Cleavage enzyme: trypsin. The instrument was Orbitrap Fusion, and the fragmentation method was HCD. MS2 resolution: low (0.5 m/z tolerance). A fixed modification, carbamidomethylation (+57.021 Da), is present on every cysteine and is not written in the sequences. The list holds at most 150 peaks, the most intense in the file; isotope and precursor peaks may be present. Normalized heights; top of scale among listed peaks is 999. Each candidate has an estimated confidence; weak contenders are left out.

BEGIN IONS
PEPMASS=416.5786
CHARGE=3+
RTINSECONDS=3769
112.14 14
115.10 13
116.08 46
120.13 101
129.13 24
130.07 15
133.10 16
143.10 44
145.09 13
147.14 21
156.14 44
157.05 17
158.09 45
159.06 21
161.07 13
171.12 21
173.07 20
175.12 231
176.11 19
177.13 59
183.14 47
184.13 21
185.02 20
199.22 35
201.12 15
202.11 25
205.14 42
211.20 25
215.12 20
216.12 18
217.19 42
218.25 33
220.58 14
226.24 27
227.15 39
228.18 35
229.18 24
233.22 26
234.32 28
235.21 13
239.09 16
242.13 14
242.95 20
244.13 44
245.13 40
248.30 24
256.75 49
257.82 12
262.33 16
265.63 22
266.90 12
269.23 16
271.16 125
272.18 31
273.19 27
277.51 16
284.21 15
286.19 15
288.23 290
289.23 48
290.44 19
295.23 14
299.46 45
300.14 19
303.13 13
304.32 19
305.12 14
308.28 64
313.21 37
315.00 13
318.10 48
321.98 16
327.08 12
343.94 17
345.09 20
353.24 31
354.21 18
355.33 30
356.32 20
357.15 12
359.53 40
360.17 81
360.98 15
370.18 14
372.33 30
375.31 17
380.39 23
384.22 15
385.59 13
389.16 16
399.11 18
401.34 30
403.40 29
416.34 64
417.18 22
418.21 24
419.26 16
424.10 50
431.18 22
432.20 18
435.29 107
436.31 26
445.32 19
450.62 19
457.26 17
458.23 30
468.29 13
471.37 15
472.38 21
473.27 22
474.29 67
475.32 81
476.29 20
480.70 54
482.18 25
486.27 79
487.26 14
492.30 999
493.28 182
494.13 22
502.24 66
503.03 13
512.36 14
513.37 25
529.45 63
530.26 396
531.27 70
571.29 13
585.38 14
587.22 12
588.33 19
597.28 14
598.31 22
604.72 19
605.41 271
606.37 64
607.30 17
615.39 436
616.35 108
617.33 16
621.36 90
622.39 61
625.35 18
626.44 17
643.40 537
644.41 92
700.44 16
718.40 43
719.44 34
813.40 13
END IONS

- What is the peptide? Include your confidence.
  SRQTGLIGFIR - 99%

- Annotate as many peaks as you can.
  120.13: Imm-F, 175.12: y1, 227.15: b2-NH3, 244.13: b2, 271.16: y2-NH3, 288.23: y2, 360.17: y6++, 435.29: y3, 436.31: y3 13C, 473.27: b4, 475.32: y4-NH3, 476.29: y4-NH3 13C, 492.30: y4, 493.28: y4 13C, 530.26: b5, 531.27: b5 13C, 605.41: y5, 606.37: y5 13C, 643.40: b6, 644.41: b6 13C, 718.40: y6